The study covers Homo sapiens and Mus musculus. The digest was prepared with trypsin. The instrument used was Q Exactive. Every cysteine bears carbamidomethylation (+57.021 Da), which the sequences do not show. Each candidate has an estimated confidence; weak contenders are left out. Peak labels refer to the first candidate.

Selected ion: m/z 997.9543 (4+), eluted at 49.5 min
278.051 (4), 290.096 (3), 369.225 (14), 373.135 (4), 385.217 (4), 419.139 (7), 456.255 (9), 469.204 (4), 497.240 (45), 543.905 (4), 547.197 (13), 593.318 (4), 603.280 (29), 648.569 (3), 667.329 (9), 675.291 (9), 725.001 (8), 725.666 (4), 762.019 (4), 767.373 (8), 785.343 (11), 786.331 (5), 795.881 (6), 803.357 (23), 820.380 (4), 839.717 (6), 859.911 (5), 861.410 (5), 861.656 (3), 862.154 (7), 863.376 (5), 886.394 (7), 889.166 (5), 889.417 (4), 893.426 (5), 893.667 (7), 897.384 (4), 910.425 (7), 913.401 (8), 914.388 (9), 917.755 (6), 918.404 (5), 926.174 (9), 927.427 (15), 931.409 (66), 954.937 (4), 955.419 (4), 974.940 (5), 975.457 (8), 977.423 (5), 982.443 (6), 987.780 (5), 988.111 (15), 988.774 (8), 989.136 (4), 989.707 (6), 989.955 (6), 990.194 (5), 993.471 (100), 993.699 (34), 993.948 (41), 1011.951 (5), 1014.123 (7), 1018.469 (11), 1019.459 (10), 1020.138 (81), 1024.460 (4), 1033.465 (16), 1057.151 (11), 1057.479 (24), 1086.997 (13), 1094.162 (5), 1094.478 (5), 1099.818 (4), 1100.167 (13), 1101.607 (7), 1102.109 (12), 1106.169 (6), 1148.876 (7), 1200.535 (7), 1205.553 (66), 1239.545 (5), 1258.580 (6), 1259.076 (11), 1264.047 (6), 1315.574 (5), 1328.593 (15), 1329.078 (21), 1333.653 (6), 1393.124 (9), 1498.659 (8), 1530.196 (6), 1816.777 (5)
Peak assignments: 369.225: y3, 456.255: y4, 593.318: y5, 767.373: y7, 993.471: y9, 497.240: y9²⁺, 1205.553: y11, 603.280: y11²⁺, 1333.653: y12, 667.329: y12²⁺, 795.881: y15²⁺, 859.911: y16²⁺, 910.425: y17²⁺, 974.940: y18²⁺, 1018.469: y19²⁺, 1086.997: y20²⁺, 725.001: y20³⁺, 1258.580: y23²⁺, 955.419: y26³⁺, 987.780: y27³⁺, 1020.138: y28³⁺, 290.096: b3, 419.139: b4, 547.197: b5, 675.291: b6, 803.357: b7, 931.409: b8, 1239.545: b11, 1816.777: b16, 977.423: b17²⁺, 1264.047: b23²⁺, 1328.593: b24²⁺, 1498.659: b27²⁺, 975.457: y9-H2O, 785.343: b7-H2O, 786.331: b7-NH3, 913.401: b8-H2O, 914.388: b8-NH3, 1011.951: b18-H2O²⁺, 993.699: p-NH3⁴⁺, 373.135: internal DEQ, 385.217: internal QKQ, 988.111: y27³⁺ 13C, 993.948: p-NH3⁴⁺ 13C, 1259.076: y23²⁺ 13C
Likeliest peptide: SSDEQKQQPPNSFSQQHSETQGAEKPDPESSHSPPR
Posterior probability: 99%
Not ruled out: nothing close
Modifications: none
Chemical formula: C164H250N52O65
Calculated monoisotopic mass: 3987.7856 Da
Share of listed intensity explained: 69%
Cleavages seen: 24 of 35
Protein's organism: Homo sapiens